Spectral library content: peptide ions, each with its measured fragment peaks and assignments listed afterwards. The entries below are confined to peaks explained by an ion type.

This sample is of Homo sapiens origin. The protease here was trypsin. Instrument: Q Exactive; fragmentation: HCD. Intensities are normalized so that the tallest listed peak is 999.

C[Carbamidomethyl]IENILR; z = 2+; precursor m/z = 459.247
102.056; 31 [imm. E]
133.044; 190 [a1]
158.092; 22 [y1-NH3]
175.119; 235 [y1]
199.181; 37 [IL-CO internal]
226.083; 23 [EN-H2O internal]
227.176; 35 [IL internal]
244.093; 156 [EN internal]
246.128; 999 [a2]
271.177; 71 [y2-NH3]
274.123; 73 [b2]
288.204; 109 [y2]
357.178; 37 [IEN internal]
401.287; 33 [y3]
498.306; 32 [y4-NH3]
515.330; 261 [y4]
626.365; 151 [y5-H2O]
627.352; 83 [y5-NH3]
644.374; 782 [y5]
757.461; 91 [y6]
Match confidence: very strong, 99%

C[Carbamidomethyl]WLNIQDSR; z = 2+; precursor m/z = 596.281
101.072; 157 [imm. Q]
133.044; 193 [a1]
158.093; 165 [y1-NH3]
159.092; 357 [imm. W]
175.119; 491 [y1]
262.152; 743 [y2]
319.123; 999 [a2]
347.118; 384 [b2]
460.200; 84 [b3]
505.237; 209 [y4]
618.323; 86 [y5]
732.361; 595 [y6]
845.452; 728 [y7]
Match confidence: very strong, 99%